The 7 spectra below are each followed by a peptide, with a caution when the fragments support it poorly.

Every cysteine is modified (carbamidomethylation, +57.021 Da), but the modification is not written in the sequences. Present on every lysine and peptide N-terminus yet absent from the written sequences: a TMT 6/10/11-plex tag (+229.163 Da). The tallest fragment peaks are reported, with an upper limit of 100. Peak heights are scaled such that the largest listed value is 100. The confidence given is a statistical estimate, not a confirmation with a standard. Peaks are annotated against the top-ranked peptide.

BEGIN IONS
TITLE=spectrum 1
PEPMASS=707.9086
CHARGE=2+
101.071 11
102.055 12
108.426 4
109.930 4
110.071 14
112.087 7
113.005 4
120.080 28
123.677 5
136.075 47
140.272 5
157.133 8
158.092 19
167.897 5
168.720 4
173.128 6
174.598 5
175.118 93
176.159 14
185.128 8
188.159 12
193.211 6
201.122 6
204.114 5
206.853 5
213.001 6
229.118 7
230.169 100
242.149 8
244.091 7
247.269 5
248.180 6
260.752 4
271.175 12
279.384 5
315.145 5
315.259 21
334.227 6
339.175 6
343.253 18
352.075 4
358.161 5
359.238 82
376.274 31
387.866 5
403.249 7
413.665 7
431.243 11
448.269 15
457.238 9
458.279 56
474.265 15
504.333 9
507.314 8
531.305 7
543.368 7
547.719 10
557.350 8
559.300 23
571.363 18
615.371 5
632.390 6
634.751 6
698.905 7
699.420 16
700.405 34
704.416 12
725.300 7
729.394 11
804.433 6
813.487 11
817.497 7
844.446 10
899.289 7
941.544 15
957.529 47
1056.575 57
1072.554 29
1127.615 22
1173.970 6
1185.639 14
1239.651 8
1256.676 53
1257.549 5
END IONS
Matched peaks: 175.118 is y_1 +R, 359.238 is y_3 +AL, 474.265 is y_4 +D, 844.446 is y_7 +Q(deam)IQ, 957.529 is y_8 +I, 1072.554 is y_9 +D, 343.253 is b_1 +I, 458.279 is b_2 +D, 571.363 is b_3 +I, 700.405 is b_4 +Q(deam), 813.487 is b_5 +I, 941.544 is b_6 +Q, 1056.575 is b_7 +D, 1127.615 is b_8 +A, 158.092 is y_1-NH3, 271.175 is y_2-NH3, 457.238 is y_4-NH3, 315.259 is a_1, 543.368 is a_3, 698.905 is precursor-H2O 2+, 157.133 is internal-AL-CO, 185.128 is internal-AL, 201.122 is internal-DI-CO, 229.118 is internal-DI, 242.149 is internal-IQ, 244.091 is internal-QD, 358.161 is internal-DIQ(deam), 101.071 is Imm-Q, 112.087 is Imm-R-NH3, 230.169 is cleaved tag
Assignment: IDIQ(deam)IQDALR 0.80 / IDIQIQ(deam)DALR 0.20
Neutral mass: 1413.803 Da

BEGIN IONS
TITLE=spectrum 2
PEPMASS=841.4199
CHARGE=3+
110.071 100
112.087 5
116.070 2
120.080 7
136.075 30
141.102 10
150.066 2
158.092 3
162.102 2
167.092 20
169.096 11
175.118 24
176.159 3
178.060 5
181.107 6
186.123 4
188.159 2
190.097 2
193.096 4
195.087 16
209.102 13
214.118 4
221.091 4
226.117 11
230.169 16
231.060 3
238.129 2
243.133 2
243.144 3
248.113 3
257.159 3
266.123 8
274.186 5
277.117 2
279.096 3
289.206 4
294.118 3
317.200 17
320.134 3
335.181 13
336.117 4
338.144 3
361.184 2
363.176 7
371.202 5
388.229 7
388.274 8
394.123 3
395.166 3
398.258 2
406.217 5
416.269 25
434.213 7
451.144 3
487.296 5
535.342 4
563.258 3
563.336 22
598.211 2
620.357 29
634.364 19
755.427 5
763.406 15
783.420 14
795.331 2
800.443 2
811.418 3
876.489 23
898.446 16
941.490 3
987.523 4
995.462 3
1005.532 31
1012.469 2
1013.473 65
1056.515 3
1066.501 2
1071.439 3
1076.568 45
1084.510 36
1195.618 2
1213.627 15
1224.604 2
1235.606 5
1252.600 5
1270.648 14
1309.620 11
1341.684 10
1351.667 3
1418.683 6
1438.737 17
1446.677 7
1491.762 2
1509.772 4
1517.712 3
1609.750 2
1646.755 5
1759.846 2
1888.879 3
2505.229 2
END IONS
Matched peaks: 175.118 is y_1 +R, 274.186 is y_2 +V, 388.229 is y_3 +N, 487.296 is y_4 +V, 634.364 is y_5 +F, 763.406 is y_6 +E, 876.489 is y_7 +L, 1005.532 is y_8 +E, 1076.568 is y_9 +A, 1213.627 is y_10 +H, 1270.648 is y_11 +G, 1341.684 is y_12 +A, 1438.737 is y_13 +P, 1509.772 is y_14 +A, 317.200 is b_1 +S, 416.269 is b_2 +V, 563.336 is b_3 +F, 620.357 is b_4 +G, 783.420 is b_5 +Y, 898.446 is b_6 +D, 1013.473 is b_7 +D, 1084.510 is b_8 +A, 1252.600 is b_10 +PA, 1309.620 is b_11 +G, 1446.677 is b_12 +H, 1517.712 is b_13 +A, 1646.755 is b_14 +E, 1759.846 is b_15 +L, 1888.879 is b_16 +E, 158.092 is y_1-NH3, 257.159 is y_2-NH3, 371.202 is y_3-NH3, 987.523 is y_8-H2O, 1195.618 is y_10-H2O, 1491.762 is y_14-H2O, 398.258 is b_2-H2O, 995.462 is b_7-H2O, 1066.501 is b_8-H2O, 289.206 is a_1, 388.274 is a_2, 535.342 is a_3, 755.427 is a_5, 1056.515 is a_8, 1224.604 is a_10, 1418.683 is a_12, 141.102 is internal-AP-CO, 167.092 is internal-GH-CO, 169.096 is internal-AP, 181.107 is internal-HA-CO, 186.123 is internal-VN-CO, 193.096 is internal-GY-CO, 195.087 is internal-GH, 209.102 is internal-HA, 214.118 is internal-VN, 221.091 is internal-GY, 226.117 is internal-PAG, 231.060 is internal-DD, 243.133 is internal-EL, 266.123 is internal-AGH, 277.117 is internal-EF, 279.096 is internal-YD, 320.134 is internal-HAE-H2O, 336.117 is internal-GYD, 338.144 is internal-HAE, 361.184 is internal-FVN, 363.176 is internal-PAGH, 394.123 is internal-YDD, 395.166 is internal-GHAE, 434.213 is internal-PAGHA, 451.144 is internal-GYDD, 563.258 is internal-PAGHAE, 110.071 is Imm-H, 112.087 is Imm-R-NH3, 120.080 is Imm-F, 136.075 is Imm-Y, 230.169 is cleaved tag
Assignment: SVFGYDDAPAGHAELEFVNVR 0.99
Theoretical neutral mass: 2521.2440 Da; Neutral mass: 2521.238 Da; Cleavage: one end was not made by the enzyme

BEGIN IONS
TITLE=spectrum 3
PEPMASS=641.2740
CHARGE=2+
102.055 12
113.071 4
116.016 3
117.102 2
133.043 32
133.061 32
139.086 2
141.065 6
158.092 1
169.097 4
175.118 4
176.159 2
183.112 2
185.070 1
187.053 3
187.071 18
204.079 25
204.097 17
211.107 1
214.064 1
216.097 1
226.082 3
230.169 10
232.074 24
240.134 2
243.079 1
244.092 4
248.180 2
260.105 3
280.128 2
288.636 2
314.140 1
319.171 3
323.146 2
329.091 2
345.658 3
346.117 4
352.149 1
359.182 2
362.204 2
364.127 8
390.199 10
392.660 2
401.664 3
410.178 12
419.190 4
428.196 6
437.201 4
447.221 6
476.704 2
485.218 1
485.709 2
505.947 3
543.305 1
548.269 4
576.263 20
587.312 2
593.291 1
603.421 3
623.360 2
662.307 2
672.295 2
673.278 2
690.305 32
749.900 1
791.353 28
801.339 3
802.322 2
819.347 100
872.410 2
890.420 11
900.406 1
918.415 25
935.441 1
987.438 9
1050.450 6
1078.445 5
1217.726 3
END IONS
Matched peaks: 133.061 is y_1 +N, 204.097 is y_2 +A, 364.127 is y_3 +C, 390.199 is b_1 +C, 447.221 is b_2 +G, 576.263 is b_3 +E, 690.305 is b_4 +N, 819.347 is b_5 +E, 918.415 is b_6 +V, 1078.445 is b_7 +C, 187.071 is y_2-NH3, 346.117 is y_3-H2O, 672.295 is b_4-H2O, 673.278 is b_4-NH3, 801.339 is b_5-H2O, 802.322 is b_5-NH3, 900.406 is b_6-H2O, 362.204 is a_1, 548.269 is a_3, 662.307 is a_4, 791.353 is a_5, 890.420 is a_6, 1050.450 is a_7, 204.079 is internal-CA-CO, 216.097 is internal-EN-CO, 226.082 is internal-EN-H2O, 232.074 is internal-CA, 244.092 is internal-EN, 260.105 is internal-VC, 102.055 is Imm-E, 133.043 is Imm-C(cam), 230.169 is cleaved tag
Assignment: CGENEVCAN 0.99
Theoretical neutral mass: 1280.5328 Da; Neutral mass: 1280.533 Da; Cleavage: one end was not made by the enzyme

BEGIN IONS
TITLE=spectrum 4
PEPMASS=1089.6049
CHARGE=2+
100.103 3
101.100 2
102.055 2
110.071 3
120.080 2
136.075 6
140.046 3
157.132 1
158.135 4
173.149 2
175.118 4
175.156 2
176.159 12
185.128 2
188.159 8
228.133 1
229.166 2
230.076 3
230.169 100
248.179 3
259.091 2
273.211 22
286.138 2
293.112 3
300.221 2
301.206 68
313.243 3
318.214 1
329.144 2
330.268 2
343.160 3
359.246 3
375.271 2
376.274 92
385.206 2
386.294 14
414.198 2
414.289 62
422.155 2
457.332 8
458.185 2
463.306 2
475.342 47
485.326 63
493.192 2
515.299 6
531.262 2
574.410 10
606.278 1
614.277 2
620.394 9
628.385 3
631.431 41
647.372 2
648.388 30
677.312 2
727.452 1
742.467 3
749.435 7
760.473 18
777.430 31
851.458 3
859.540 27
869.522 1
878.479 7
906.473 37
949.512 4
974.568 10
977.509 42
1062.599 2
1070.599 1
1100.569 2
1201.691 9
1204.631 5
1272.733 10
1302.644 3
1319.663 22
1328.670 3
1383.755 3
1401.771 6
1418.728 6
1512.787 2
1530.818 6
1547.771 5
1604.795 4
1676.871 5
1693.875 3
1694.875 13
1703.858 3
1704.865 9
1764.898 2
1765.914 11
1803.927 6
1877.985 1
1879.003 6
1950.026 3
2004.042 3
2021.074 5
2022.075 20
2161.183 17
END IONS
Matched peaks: 376.274 is y_1 +K, 475.342 is y_2 +V, 574.410 is y_3 +V, 631.431 is y_4 +G, 760.473 is y_5 +E, 859.540 is y_6 +V, 974.568 is y_7 +D, 1201.691 is y_9 +LN, 1272.733 is y_10 +A, 1401.771 is y_11 +E, 1530.818 is y_12 +E, 1693.875 is y_13 +Y, 1764.898 is y_14 +A, 1877.985 is y_15 +L, 301.206 is b_1 +A, 414.289 is b_2 +L, 485.326 is b_3 +A, 648.388 is b_4 +Y, 777.430 is b_5 +E, 906.473 is b_6 +E, 977.509 is b_7 +A, 1204.631 is b_9 +LN, 1319.663 is b_10 +D, 1418.728 is b_11 +V, 1547.771 is b_12 +E, 1604.795 is b_13 +G, 1703.858 is b_14 +V, 359.246 is y_1-NH3, 742.467 is y_5-H2O, 1070.599 is y_8-H2O, 1383.755 is y_11-H2O, 1302.644 is b_10-NH3, 273.211 is a_1, 386.294 is a_2, 457.332 is a_3, 620.394 is a_4, 749.435 is a_5, 878.479 is a_6, 949.512 is a_7, 157.132 is internal-LA-CO, 185.128 is internal-LA, 228.133 is internal-LN, 230.076 is internal-ND, 259.091 is internal-EE, 286.138 is internal-VEG, 293.112 is internal-YE, 329.144 is internal-NDV, 343.160 is internal-LND, 385.206 is internal-VEGV, 414.198 is internal-ALND, 422.155 is internal-YEE, 458.185 is internal-NDVE, 493.192 is internal-AYEE, 102.055 is Imm-E, 136.075 is Imm-Y, 230.169 is cleaved tag
Assignment: ALAYEEALNDVEGVVK 0.99
Theoretical neutral mass: 2177.1985 Da; Neutral mass: 2177.195 Da; Cleavage: one end was not made by the enzyme

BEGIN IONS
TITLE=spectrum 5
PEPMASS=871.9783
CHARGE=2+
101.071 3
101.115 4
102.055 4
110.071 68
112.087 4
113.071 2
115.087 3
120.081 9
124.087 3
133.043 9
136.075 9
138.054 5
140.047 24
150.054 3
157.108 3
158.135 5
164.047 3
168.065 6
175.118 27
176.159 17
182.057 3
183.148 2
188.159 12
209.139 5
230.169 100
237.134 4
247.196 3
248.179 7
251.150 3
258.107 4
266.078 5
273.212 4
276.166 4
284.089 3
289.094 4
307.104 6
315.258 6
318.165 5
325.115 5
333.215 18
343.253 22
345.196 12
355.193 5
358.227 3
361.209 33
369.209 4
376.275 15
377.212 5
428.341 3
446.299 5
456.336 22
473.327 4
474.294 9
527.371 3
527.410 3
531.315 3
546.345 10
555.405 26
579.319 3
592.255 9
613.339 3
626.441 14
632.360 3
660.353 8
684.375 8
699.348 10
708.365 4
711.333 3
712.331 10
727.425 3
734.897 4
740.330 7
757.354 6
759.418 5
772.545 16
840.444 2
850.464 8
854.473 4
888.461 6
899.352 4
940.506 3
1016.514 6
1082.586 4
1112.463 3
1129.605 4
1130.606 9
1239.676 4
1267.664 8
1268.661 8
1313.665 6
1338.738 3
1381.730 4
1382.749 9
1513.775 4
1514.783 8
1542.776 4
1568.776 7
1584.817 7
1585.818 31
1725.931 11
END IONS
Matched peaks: 175.118 is y_1 +R, 276.166 is y_2 +T, 377.212 is y_3 +T, 613.339 is y_5 +HV, 854.473 is y_7 +QL, 1082.586 is y_9 +VE, 1268.661 is y_11 +GE, 1381.730 is y_12 +L, 361.209 is b_1 +M, 474.294 is b_2 +L, 531.315 is b_3 +G, 660.353 is b_4 +E, 759.418 is b_5 +V, 888.461 is b_6 +E, 1016.514 is b_7 +Q, 1129.605 is b_8 +L, 157.108 is y_1-H2O, 333.215 is a_1, 446.299 is a_2, 632.360 is a_4, 101.071 is Imm-Q, 102.055 is Imm-E, 110.071 is Imm-H, 112.087 is Imm-R-NH3, 230.169 is cleaved tag, 1130.606 is b_8 isotope
Assignment: MLGEVEQLHVTTR with an M+1 precursor 0.99
Theoretical neutral mass: 1740.9395 Da; Neutral mass: 1741.942 Da (M+1 peak)

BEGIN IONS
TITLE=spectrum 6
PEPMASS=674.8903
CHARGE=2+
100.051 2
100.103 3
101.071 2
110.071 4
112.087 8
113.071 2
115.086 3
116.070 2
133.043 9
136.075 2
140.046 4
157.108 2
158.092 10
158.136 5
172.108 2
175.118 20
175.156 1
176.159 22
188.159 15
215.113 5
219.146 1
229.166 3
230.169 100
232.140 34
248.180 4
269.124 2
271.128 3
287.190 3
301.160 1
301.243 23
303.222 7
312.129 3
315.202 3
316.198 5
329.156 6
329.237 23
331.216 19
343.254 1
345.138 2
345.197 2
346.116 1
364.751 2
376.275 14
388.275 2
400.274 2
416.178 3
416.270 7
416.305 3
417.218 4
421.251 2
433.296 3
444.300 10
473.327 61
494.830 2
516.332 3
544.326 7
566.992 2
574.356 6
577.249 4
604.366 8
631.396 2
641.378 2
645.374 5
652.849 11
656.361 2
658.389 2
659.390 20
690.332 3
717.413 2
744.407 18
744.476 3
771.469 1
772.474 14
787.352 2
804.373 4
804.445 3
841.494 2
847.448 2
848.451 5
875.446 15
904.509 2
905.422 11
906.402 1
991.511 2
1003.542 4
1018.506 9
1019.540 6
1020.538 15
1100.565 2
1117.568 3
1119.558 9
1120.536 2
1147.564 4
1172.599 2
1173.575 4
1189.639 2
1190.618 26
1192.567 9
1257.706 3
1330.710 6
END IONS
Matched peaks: 376.275 is y_1 +K, 473.327 is y_2 +P, 604.366 is y_3 +M, 804.445 is y_5 +EA, 1019.540 is y_7 +SQ, 329.237 is b_1 +V, 416.270 is b_2 +S, 544.326 is b_3 +Q, 744.407 is b_5 +EA, 875.446 is b_6 +M, 301.243 is a_1, 388.275 is a_2, 516.332 is a_3, 847.448 is a_6, 345.138 is internal-SQE, 416.178 is internal-SQEA, 101.071 is Imm-Q, 230.169 is cleaved tag, 848.451 is a_6 isotope, 1020.538 is y_7 isotope
Assignment: VSQEAMPK with an M+1 precursor 0.98
Theoretical neutral mass: 1346.7634 Da; Neutral mass: 1347.766 Da (M+1 peak)

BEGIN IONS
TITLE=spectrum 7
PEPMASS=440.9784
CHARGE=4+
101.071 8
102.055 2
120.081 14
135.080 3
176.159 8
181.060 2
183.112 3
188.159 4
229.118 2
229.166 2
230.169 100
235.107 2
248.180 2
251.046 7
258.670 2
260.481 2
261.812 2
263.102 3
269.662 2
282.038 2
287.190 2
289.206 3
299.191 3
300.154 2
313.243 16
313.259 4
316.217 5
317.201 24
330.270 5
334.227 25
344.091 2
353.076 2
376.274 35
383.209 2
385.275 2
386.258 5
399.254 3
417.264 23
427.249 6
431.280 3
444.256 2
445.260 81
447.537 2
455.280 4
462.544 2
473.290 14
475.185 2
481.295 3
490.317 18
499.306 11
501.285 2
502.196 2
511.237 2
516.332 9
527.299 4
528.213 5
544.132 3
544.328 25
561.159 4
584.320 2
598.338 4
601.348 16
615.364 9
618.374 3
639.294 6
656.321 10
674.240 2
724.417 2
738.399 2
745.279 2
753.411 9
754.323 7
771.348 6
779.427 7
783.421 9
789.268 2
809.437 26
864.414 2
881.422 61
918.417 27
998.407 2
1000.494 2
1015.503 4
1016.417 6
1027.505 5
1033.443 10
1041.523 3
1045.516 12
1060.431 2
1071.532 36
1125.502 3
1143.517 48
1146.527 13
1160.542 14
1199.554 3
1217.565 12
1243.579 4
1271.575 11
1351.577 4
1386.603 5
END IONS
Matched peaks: 376.274 is y_1 +K, 490.317 is y_2 +N, 618.374 is y_3 +Q, 771.348 is y_4 +D(ca), 918.417 is y_5 +F, 1033.443 is y_6 +D, 1146.527 is y_7 +L, 1217.565 is y_8 +A, 317.201 is b_1 +S, 445.260 is b_2 +Q, 544.328 is b_3 +V, 615.364 is b_4 +A, 1143.517 is b_8, 1271.575 is b_9 +Q, 473.290 is y_2-NH3, 601.348 is y_3-NH3, 754.323 is y_4-NH3, 1016.417 is y_6-NH3, 1199.554 is y_8-H2O, 427.249 is b_2-H2O, 527.299 is b_3-NH3, 598.338 is b_4-NH3, 1125.502 is b_8-H2O, 289.206 is a_1, 417.264 is a_2, 516.332 is a_3, 1243.579 is a_9, 229.118 is internal-LD, 235.107 is internal-DF-CO, 263.102 is internal-DF, 282.038 is internal-D(ca)Q, 300.154 is internal-ALD, 544.132 is internal-DFD(ca)Q, 101.071 is Imm-Q, 120.081 is Imm-F, 230.169 is cleaved tag
Assignment: SQVALDFDQNK, carrying a calcium ion in place of two protons (+37.947 Da) at an undetermined site 0.90
Neutral mass: 1759.884 Da

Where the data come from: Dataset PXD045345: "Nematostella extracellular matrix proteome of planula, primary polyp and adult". Origin (species): Nematostella vectensis. Proteins were digested with trypsin. Measured on Q Exactive.